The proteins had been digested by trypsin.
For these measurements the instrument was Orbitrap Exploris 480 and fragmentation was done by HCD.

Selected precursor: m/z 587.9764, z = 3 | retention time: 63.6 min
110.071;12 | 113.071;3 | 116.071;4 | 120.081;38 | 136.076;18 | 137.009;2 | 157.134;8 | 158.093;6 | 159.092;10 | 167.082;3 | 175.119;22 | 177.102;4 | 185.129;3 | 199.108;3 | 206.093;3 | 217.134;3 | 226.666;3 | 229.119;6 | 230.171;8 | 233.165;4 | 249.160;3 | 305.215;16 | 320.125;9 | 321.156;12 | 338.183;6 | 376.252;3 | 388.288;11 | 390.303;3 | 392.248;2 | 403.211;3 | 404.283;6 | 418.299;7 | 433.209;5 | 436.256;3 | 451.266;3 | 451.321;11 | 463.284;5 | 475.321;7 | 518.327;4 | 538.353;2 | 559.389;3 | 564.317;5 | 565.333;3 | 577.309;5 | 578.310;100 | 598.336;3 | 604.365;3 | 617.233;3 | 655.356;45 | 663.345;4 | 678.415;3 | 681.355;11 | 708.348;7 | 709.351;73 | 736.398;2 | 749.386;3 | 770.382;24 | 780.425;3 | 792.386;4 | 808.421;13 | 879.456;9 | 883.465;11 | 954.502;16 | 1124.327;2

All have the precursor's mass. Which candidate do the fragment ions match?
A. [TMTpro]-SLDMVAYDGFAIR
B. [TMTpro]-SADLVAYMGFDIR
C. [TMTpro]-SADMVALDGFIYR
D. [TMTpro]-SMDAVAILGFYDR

[TMTpro]-SADMVALDGFIYR, choice C. Matched b and y ion counts: 2 for A, 4 for B, 14 for C and 8 for D.

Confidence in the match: confident, 99%
Peak assignments:
  175.119 y1
  338.183 y2
  451.266 y3
  598.336 y4
  655.356 y5
  770.382 y6
  883.465 y7
  954.502 y8
  392.248 b1
  463.284 b2
  578.310 b3
  709.351 b4
  808.421 b5
  879.456 b6
  158.093 y1-NH3
  321.156 y2-NH3
  681.355 a4
  780.425 a5
  157.134 internal AL-CO
  185.129 internal AL
  229.119 internal LD
  320.125 internal DGF
  433.209 internal LDGF
  120.081 imm F
  136.076 imm Y
  305.215 intact tag